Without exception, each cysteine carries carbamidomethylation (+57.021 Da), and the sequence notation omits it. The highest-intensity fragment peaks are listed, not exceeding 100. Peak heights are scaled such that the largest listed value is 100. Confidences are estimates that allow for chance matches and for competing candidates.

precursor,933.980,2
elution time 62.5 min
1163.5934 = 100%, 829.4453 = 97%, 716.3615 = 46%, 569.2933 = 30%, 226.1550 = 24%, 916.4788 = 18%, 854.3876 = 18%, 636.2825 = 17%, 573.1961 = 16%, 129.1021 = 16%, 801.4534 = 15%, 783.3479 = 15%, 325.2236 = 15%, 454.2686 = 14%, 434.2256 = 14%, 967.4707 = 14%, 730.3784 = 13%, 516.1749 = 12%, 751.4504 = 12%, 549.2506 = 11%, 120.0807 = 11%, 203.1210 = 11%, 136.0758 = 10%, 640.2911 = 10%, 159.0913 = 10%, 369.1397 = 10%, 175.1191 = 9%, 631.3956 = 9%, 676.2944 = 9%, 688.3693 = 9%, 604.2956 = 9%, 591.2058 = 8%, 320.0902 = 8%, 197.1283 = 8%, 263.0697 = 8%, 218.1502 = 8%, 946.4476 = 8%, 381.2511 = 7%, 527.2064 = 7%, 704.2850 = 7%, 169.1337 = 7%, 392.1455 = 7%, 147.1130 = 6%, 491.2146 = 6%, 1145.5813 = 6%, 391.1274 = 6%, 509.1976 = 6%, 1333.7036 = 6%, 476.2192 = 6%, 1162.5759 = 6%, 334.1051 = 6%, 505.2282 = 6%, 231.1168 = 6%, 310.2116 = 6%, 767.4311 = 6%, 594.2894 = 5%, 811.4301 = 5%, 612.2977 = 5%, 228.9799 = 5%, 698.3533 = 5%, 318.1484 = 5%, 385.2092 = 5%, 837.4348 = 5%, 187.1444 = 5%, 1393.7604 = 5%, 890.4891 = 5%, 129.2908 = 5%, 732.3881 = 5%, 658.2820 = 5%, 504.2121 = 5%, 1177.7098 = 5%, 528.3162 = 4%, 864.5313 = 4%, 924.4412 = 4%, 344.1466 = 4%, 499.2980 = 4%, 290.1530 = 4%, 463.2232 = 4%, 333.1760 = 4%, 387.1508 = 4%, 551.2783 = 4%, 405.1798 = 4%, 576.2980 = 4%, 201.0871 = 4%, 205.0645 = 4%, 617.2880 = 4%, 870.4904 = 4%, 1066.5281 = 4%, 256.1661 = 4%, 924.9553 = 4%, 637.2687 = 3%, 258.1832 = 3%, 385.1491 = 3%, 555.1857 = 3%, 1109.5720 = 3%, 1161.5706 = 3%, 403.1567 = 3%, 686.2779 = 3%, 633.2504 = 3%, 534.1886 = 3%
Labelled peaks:
* 147.1130 = y1
* 751.4504 = y7
* 864.5313 = y8
* 1177.7098 = y11
* 1393.7604 = y13
* 403.1567 = b3
* 129.1021 = y1-H2O
* 688.3693 = y13-H2O^2+
* 385.1491 = b3-H2O
* 159.0913 = immonium W
Likeliest peptide: DTWASEAEIIPVSALHK, 0.90
Formula: C84H131N21O27; Intensity explained: 8%; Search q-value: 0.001; Precursor neutral mass: 1865.945 Da

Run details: The sample: organism: Metallosphaera javensis; material: whole cells; treatment: none (host monoculture). The peptides come from proteins digested with trypsin. Mass spectrometer Orbitrap Exploris 480, fragmentation HCD.